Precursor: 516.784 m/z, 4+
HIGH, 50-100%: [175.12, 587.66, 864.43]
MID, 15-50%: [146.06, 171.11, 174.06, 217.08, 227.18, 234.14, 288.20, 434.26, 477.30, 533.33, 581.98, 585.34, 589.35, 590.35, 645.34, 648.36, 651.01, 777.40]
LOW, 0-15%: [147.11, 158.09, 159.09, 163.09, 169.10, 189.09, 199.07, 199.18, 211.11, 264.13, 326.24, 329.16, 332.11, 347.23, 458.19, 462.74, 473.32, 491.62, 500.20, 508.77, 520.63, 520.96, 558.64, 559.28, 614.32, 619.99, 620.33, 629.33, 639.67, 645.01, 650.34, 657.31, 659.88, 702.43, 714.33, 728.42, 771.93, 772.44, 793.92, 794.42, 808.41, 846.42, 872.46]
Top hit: LW(kyn)SNSHRPELVRPALER
Match confidence: moderate, 80%
Also possible: -
Neutral mass: 2063.107 Da
Labelled peaks: y1-17 158.09, immonium W 159.09, y1 175.12, y8(2+) 477.30, y12(3+) 491.62, y13(3+) 520.63, y13(3+) M+1 520.96, y14(3+) 558.64, y5 585.34, b15(3+) 587.66, y10(2+) 590.35, y16(3+) 651.01, y11-17(2+) 659.88, y12-17(2+) 728.42, y13-17(2+) 771.93, b15-17(2+) 872.46

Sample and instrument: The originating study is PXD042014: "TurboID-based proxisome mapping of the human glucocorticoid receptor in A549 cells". Species: Homo sapiens. Experimental condition: strain: A549; material: cells; extract: streptavidin pull-down of biotinylated proteins. Enzyme: trypsin. Measured on Q Exactive HF (HCD).